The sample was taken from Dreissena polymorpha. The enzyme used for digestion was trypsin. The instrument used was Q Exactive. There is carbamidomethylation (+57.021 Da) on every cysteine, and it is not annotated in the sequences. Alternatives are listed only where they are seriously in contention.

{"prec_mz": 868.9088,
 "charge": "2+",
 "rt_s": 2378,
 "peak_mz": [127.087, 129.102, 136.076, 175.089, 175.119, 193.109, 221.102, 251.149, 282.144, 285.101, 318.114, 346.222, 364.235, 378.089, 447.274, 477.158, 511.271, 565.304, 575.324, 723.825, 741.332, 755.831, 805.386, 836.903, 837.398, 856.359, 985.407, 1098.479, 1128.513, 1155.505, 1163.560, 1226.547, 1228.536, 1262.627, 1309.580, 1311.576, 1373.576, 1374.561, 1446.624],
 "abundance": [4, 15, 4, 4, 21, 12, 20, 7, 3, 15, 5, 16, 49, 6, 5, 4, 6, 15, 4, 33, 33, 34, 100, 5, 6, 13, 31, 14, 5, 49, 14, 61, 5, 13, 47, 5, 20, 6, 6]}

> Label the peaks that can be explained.
| m/z | ion |
|---|---|
| 175.119 | y1 +R |
| 741.332 | y6 |
| 856.359 | y7 +D |
| 985.407 | y8 +E |
| 1098.479 | y9 +I |
| 1155.505 | y10 +G |
| 1226.547 | y11 +A |
| 1373.576 | y12 +M(ox) |
| 755.831 | y13^2+ +H |
| 364.235 | b3 +LLH |
| 511.271 | b4 +M(ox) |
| 1309.580 | y12-CH4SO |
| 723.825 | y13-CH4SO^2+ |
| 346.222 | b3-H2O |
| 836.903 | precursor-CH4SO^2+ |
| 251.149 | internal LH |
| 285.101 | internal HM(ox) |
| 136.076 | Imm-Y |
| 837.398 | precursor-CH4SO^2+ isotope |

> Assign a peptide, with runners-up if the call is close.
LLHM(ox)AGIEDCYTAAR (0.99)